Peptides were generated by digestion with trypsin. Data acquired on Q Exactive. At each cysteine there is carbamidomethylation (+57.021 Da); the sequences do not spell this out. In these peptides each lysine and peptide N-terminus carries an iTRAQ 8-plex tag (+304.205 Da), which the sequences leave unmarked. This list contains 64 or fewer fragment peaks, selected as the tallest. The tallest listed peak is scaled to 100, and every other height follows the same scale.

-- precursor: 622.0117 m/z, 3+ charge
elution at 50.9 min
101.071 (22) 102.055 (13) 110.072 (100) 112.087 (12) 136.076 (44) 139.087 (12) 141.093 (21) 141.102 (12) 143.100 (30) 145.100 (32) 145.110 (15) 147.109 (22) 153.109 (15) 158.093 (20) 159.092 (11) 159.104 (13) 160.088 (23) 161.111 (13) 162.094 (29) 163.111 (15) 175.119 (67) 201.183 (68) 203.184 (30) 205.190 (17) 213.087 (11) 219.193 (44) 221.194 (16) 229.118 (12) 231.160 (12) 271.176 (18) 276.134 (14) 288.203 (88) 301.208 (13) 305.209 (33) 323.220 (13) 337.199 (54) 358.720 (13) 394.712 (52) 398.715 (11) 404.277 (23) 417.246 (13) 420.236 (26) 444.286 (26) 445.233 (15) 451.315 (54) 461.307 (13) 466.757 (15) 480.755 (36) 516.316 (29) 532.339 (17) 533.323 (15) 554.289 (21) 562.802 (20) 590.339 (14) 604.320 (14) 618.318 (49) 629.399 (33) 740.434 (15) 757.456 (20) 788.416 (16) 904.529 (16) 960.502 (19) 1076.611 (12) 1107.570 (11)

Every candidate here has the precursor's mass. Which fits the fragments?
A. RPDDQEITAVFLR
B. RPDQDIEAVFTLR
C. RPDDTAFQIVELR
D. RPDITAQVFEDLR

Final answer: C, RPDDTAFQIVELR.

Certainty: 0.99
Labelled peaks:
101.071  immonium Q
102.055  immonium E
112.087  immonium R-NH3
158.093  y1-NH3
175.119  y1
231.160  b1^2
271.176  y2-NH3
288.203  y2
337.199  b3^2
394.712  b4^2
417.246  y3
445.233  b5^2
461.307  b1
480.755  b6^2
516.316  y4
554.289  b7^2
618.318  b8^2
629.399  y5
740.434  y6-NH3
757.456  y6
788.416  b4
904.529  y7
960.502  b6
1076.611  y9
1107.570  b7